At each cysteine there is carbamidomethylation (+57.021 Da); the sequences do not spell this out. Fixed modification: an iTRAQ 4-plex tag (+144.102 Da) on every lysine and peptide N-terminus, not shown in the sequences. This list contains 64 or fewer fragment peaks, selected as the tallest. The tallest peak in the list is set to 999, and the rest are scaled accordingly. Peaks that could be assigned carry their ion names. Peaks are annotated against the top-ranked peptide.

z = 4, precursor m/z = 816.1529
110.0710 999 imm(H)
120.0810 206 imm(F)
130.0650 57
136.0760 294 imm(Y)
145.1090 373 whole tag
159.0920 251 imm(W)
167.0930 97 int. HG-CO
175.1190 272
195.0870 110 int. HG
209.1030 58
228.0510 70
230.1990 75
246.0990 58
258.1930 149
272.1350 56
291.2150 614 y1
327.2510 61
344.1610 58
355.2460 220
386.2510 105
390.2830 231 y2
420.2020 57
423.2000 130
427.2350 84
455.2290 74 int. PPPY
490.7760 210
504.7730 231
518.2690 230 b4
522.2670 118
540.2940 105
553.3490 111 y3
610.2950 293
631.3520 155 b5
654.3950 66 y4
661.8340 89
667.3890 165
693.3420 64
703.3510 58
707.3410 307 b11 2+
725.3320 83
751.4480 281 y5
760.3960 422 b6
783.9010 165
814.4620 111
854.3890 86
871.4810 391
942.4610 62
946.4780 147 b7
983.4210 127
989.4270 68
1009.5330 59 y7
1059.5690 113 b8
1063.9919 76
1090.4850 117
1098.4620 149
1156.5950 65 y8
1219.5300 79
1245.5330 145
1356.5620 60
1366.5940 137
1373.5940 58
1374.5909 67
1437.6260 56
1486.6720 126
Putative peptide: ASTNLEWLHGCPPPYHTFEEPTYVK
Certainty: very high
Theoretical neutral mass: 3260.5845 Da
Precursor error: -0.6 ppm
Backbone bonds with an ion: 13 of 24
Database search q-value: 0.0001
Termini: one end was not made by the enzyme

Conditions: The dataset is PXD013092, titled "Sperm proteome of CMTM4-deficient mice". Source organism: Mus musculus. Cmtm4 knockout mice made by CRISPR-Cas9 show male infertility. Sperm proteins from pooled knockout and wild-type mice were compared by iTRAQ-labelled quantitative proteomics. Sample details: material: sperm; itraq mix: Cmtm4 knockout and wild type. Digested with trypsin. Measured on Q Exactive.